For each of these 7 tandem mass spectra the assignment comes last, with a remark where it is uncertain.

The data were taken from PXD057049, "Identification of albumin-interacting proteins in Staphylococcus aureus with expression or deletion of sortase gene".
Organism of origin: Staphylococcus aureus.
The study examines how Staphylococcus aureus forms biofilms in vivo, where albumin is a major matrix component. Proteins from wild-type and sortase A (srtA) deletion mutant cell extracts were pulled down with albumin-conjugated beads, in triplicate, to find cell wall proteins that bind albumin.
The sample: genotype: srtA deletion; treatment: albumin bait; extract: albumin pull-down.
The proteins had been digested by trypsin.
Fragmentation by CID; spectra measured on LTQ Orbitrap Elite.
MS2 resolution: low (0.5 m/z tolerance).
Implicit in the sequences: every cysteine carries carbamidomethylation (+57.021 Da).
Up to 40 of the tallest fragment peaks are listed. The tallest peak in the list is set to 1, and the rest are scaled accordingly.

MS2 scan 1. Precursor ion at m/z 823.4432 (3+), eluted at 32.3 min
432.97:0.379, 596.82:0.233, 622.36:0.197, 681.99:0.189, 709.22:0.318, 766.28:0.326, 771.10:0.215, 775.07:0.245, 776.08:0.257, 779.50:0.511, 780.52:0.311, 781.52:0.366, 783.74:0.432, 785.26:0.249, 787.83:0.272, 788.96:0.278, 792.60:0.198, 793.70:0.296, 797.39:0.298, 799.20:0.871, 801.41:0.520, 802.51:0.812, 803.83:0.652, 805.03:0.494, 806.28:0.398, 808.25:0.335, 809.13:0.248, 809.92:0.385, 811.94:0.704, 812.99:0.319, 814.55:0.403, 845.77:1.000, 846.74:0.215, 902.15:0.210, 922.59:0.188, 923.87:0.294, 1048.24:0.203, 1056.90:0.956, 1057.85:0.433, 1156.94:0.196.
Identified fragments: 845.77 = y13(2+), 1056.90 = y17(2+), 779.50 = b7, 432.97 = y6(2+), 781.52 = y12(2+), 780.52 = b7 iso1, 923.87 = b16(2+), 622.36 = y4
Sequence: SLRPLPDKFHGLQDIEQRYR (prob. 90%)
Theoretical neutral mass: 2467.3084 Da
Neutral mass: 2467.308 Da

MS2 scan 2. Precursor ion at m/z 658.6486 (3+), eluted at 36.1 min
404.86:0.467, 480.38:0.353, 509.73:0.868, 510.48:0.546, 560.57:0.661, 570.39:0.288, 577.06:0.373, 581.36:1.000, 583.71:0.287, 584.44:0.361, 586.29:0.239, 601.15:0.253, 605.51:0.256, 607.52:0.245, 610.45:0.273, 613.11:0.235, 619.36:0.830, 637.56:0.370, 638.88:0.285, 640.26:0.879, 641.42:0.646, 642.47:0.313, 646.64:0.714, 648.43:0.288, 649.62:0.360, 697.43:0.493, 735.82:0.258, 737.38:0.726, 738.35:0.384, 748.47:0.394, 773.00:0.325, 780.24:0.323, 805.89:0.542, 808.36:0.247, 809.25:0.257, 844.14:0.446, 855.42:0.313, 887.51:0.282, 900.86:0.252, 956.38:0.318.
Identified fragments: 581.36 = y5, 509.73 = y10(2+), 619.36 = b12(2+), 737.38 = y7, 560.57 = y11(2+), 697.43 = b14(2+), 738.35 = y7 iso1, 480.38 = y4, 956.38 = b9, 855.42 = b8, 583.71 = b11(2+), 638.88 = b13-18(2+), 887.51 = y17(2+), 610.45 = b12-18(2+), 735.82 = y14(2+), 900.86 = b18(2+), 808.36 = y8
Sequence: SIDTSM[+15.9949]GFTPLAGVTM[+15.9949]GTR (prob. 90%)
Theoretical neutral mass: 1972.9234 Da
Neutral mass: 1972.924 Da

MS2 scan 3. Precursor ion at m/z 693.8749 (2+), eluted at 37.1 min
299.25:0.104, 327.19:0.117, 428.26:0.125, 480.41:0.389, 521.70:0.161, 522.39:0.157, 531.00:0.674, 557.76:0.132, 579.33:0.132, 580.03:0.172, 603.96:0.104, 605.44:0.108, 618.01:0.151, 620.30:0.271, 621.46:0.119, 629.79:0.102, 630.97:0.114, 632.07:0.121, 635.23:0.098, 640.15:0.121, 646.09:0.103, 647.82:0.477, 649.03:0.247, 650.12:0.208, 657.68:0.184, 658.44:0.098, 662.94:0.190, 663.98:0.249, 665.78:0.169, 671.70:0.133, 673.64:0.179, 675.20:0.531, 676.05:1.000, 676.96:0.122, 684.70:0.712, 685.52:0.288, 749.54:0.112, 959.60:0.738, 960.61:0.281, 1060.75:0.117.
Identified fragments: 959.60 = y8, 684.70 = precursor-18(2+), 531.00 = y9(2+), 480.41 = y8(2+), 960.61 = y8 iso1, 620.30 = y5 or b5-18, 428.26 = b3, 327.19 = b2, 1060.75 = y9, 749.54 = y6, 299.25 = a2
Sequence: YYTPLEFGKLR (prob. 90%)
Theoretical neutral mass: 1385.7343 Da
Neutral mass: 1385.735 Da

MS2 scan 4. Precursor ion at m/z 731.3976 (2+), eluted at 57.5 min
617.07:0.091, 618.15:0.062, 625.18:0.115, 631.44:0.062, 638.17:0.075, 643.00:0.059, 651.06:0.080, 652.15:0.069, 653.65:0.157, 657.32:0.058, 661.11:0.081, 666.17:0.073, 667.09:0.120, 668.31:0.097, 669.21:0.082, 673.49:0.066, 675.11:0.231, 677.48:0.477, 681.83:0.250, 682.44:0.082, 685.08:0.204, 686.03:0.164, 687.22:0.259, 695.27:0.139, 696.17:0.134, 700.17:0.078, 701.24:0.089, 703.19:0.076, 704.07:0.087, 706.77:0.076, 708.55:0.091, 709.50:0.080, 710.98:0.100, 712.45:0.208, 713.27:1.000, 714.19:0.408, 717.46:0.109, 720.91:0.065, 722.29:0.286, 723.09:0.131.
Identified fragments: -
Sequence: not identified
Neutral mass: 1460.781 Da

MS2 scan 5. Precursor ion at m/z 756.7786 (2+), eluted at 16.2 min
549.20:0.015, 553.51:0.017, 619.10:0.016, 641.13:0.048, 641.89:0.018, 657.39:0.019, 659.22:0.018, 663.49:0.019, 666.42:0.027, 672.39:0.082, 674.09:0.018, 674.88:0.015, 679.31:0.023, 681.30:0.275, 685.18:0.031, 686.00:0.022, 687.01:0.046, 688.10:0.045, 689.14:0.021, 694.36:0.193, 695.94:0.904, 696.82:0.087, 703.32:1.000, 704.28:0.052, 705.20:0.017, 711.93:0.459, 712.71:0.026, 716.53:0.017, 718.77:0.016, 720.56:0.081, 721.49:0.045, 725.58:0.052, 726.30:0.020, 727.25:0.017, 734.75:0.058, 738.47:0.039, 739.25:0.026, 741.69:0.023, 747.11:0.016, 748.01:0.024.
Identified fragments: -
Sequence: unassigned
Neutral mass: 1511.543 Da

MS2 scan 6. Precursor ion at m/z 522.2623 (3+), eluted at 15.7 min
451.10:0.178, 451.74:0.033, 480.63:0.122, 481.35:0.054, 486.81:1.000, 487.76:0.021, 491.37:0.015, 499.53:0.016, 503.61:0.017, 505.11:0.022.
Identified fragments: -
Sequence: no peptide assigned
Neutral mass: 1563.765 Da

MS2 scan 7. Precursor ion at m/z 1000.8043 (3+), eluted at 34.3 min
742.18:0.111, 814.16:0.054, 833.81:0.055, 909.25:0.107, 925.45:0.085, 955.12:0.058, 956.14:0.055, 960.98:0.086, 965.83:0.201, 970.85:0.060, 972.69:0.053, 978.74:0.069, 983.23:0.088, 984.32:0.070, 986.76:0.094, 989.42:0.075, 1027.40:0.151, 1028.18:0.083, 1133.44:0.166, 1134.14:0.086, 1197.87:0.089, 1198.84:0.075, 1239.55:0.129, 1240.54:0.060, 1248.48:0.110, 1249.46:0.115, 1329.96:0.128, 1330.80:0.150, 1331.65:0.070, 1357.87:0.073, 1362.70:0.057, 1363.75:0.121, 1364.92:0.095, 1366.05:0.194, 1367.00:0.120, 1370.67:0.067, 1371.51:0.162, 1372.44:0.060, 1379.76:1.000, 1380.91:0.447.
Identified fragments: -
Sequence: not identified
Neutral mass: 2999.391 Da